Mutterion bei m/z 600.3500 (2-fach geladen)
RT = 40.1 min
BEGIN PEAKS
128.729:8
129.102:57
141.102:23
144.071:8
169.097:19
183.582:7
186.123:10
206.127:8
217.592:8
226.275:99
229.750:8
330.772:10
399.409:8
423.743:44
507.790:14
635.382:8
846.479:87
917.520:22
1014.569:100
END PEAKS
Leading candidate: GKPAPNFIVTR
Certainty: 0.90
Other contenders: none found
Modified residues: none
Monoisotopic mass: 1198.6822 Da
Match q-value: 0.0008
From protein: Importin subunit alpha (CHLRE_04g215850v5, A8J9Q1)
Residues whose order the peaks leave open: G1-K2, P5-N6, F7-R11
Assignments: 635.38 is y5 | 846.48 is y7 | 423.74 is y7++ | 917.52 is y8 | 1014.57 is y9 | 507.79 is y9++ | 186.12 is b2 | 169.10 is b2-NH3

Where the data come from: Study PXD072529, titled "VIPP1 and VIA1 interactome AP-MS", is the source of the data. The study's record names Synechocystis sp. PCC 6803 and Chlamydomonas reinhardtii. The protease used was trypsin. Fragmentation was done with HCD.